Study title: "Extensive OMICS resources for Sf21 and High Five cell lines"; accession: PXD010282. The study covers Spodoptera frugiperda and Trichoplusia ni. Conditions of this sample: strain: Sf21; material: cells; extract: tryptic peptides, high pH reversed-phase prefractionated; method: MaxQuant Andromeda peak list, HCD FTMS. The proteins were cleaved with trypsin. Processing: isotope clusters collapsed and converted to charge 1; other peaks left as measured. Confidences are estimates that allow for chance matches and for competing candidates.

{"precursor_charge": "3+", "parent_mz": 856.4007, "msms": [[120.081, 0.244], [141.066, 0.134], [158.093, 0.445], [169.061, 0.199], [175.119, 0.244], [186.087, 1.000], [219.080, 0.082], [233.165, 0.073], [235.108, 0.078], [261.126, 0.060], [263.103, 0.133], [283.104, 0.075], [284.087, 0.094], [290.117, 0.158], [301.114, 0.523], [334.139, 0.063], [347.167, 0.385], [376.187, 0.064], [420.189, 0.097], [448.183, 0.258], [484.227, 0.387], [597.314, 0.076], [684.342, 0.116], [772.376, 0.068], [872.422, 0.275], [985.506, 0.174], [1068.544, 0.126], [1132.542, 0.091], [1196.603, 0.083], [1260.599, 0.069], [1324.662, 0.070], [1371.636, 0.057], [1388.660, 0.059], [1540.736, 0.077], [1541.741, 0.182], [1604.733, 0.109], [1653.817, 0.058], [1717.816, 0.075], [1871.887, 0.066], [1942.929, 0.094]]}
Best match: NADFIAAM(ox)LSEQQM(ox)LTSSIHGDR (confidence 99%)
Mods: oxidation on M8 and oxidation on M14
Elemental formula: C106H171N31O39S2
Monoisotopic mass: 2566.1792 Da
Error: +0.4 ppm
Intensity explained: 93%
Cleavages seen: 15 of 22
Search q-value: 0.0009
Precursor neutral mass: 2566.180 Da
Order not shown by the fragments: N1-A2, I5-M8, S10-E11, T16-S17, G21-D22
Assignments: 120.08: Imm-F, 158.09: a2, 169.06: b2-NH3, 175.12: y1, 186.09: b2, 219.08: int(AM(ox)), 235.11: int(DF-CO), 261.13: int(M(ox)L), 263.10: int(DF), 283.10: b3-H2O, 284.09: b3-NH3, 290.12: int(AAM(ox)), 301.11: b3, 334.14: int(ADF), 347.17: y3, 376.19: int(DFI), 420.19: a4, 448.18: b4, 484.23: y4, 597.31: y5, 684.34: y6, 872.42: y8, 985.51: y9, 1068.54: y10-CH4SO, 1132.54: y10, 1196.60: y11-CH4SO, 1260.60: y11, 1324.66: y12-CH4SO, 1371.64: y12-NH3, 1388.66: y12, 1540.74: y14-CH4SO, 1604.73: y14, 1653.82: y15-CH4SO, 1717.82: y15, 1871.89: y17-CH4SO, 1942.93: y18-CH4SO